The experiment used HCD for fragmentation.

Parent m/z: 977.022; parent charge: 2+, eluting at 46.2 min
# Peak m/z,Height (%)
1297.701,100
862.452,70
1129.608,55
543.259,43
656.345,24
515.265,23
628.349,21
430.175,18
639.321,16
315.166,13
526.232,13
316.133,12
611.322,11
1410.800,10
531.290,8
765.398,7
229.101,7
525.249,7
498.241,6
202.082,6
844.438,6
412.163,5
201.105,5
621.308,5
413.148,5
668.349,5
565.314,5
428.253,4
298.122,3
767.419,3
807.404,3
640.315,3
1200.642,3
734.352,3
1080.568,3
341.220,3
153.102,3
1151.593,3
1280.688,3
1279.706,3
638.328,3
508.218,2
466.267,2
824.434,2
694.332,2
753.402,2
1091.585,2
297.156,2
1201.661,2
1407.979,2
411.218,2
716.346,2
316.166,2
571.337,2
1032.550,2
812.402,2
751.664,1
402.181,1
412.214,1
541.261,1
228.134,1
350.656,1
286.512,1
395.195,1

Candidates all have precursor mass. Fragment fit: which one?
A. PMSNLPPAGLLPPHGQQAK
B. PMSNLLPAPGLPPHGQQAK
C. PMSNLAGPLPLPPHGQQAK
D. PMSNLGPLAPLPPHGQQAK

(B)
How many b and y ions does each candidate match? 11 for A, 18 for B, 10 for C and 10 for D.

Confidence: secure
Fragment annotation: 531.29: y5, 668.35: y6, 765.40: y7, 862.45: y8, 1032.55: y10, 1129.61: y11, 565.31: y11²⁺, 1200.64: y12, 1297.70: y13, 1410.80: y14, 229.10: b2, 316.13: b3, 430.18: b4, 543.26: b5, 656.35: b6, 753.40: b7, 824.43: b8, 1091.59: b11, 1280.69: y13-NH3, 298.12: b3-H2O, 412.16: b4-H2O, 413.15: b4-NH3, 525.25: b5-H2O, 526.23: b5-NH3, 638.33: b6-H2O, 639.32: b6-NH3, 807.40: b8-NH3, 201.11: a2, 402.18: a4, 515.27: a5, 628.35: a6, 202.08: SN internal, 228.13: NL internal, 297.16: SNL-H2O internal, 315.17: SNL internal, 341.22: NLL internal, 428.25: SNLL internal